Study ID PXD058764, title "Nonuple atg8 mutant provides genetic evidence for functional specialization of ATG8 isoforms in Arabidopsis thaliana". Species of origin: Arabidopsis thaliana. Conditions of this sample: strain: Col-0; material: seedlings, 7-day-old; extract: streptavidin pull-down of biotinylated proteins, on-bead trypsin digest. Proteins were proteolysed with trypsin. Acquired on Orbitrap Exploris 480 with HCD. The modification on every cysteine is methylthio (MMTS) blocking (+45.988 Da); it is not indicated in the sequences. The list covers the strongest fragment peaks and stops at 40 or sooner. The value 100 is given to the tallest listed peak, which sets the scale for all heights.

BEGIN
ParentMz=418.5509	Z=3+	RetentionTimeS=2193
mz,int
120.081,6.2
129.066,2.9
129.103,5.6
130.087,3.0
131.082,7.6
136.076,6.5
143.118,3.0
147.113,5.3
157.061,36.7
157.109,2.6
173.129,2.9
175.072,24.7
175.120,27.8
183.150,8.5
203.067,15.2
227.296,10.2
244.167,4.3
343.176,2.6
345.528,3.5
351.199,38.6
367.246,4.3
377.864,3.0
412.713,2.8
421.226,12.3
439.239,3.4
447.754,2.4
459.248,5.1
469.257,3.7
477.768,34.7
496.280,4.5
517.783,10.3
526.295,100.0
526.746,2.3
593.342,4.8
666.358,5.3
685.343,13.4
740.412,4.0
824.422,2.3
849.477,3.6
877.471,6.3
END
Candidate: SDPIRPEFHR
Estimated confidence: firm
Competing matches: none close
Mods: none; Elemental formula: C55H84N18O16; Calculated mass: 1252.6313 Da; Precursor mass error: -0.3 ppm; Intensity explained: 72%; Cleavages seen: 7 of 9; Measured neutral mass: 1252.631 Da; Order not fixed by the main ion series: S1-D2, F8-H9
Identified fragments: 175.120 -> y1; 459.248 -> y3; 685.343 -> y5; 343.176 -> y5^2; 421.226 -> y6^2; 477.768 -> y7^2; 526.295 -> y8^2; 351.199 -> y8^3; 203.067 -> b2; 666.358 -> b6; 157.109 -> y1-H2O; 824.422 -> y6-NH3; 412.713 -> y6-NH3^2; 469.257 -> y7-NH3^2; 517.783 -> y8-NH3^2; 175.072 -> a2; 367.246 -> internal PIR; 593.342 -> internal PIRPE; 740.412 -> internal PIRPEF; 120.081 -> imm. F